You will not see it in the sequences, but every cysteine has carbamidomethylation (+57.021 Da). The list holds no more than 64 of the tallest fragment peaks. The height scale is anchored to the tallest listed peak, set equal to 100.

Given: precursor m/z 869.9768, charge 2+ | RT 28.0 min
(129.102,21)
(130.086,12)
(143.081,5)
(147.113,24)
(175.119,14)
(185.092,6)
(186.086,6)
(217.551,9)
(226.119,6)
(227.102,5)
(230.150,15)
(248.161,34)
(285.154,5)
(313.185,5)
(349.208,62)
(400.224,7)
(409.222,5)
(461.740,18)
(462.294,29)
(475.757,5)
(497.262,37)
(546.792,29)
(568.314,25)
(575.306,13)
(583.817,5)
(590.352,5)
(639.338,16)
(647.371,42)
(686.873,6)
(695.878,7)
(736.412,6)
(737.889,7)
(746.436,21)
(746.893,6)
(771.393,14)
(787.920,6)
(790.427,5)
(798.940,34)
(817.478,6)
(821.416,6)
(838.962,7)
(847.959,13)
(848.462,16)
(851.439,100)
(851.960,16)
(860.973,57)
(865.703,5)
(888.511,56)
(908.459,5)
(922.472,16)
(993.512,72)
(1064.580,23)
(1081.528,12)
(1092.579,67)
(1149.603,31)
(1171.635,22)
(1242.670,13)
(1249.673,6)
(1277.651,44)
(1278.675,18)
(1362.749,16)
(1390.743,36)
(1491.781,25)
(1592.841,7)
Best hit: AAPTRAPADAAVGQLTTK
Conf.: high
Molecular formula: C74H127N23O25
Monoisotopic mass: 1737.9373 Da
Intensity explained: 86%
Cleavages seen: 13 of 17
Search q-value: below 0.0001
Protein: Carnitine O-acetyltransferase (FRAAL1805, Q0RPS4)
Residues: 231-248
Protein's organism: Frankia alni
Precursor neutral mass: 1737.939 Da
Fragment matches: 851.439 b9+ | 993.512 b11+ | 1092.579 b12+ | 349.208 y3+ | 860.973 parent-H2O++ | 888.511 y9+ | 1277.651 b14+ | 647.371 y6+ | 497.262 b11++ | 1390.743 b15+ | 248.161 y2+ | 798.940 y16++ | 1149.603 b13+ | 462.294 y4+ | 546.792 b12++ | 1491.781 b16+ | 568.314 b6+ | 147.113 y1+ | 1064.580 a12+ | 1171.635 y12+ | 129.102 y1-H2O+ | 746.436 y7+ | 461.740 b10++ | 639.338 b14++ | 1362.749 a15+ | 922.472 b10+ | 230.150 y2-H2O+ | 575.306 b13++ | 1242.670 y13+ | 130.086 y1-NH3+ | 695.878 b15++ | 737.889 b16-NH3++ | 1592.841 b17+ | 1249.673 a14+ | 186.086 int. GQ | 787.920 b17-H2O++ | 817.478 y8+ | 686.873 b15-H2O++ | 736.412 b8+ | 285.154 int. VGQ | 590.352 y5+ | 790.427 y16-NH3++ | 143.081 b2+

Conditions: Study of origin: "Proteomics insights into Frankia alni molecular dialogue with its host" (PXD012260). Species sampled: Frankia alni ACN14a. Recorded for this sample: strain: ACN14a. The enzyme used for digestion was trypsin. Spectra from Q Exactive.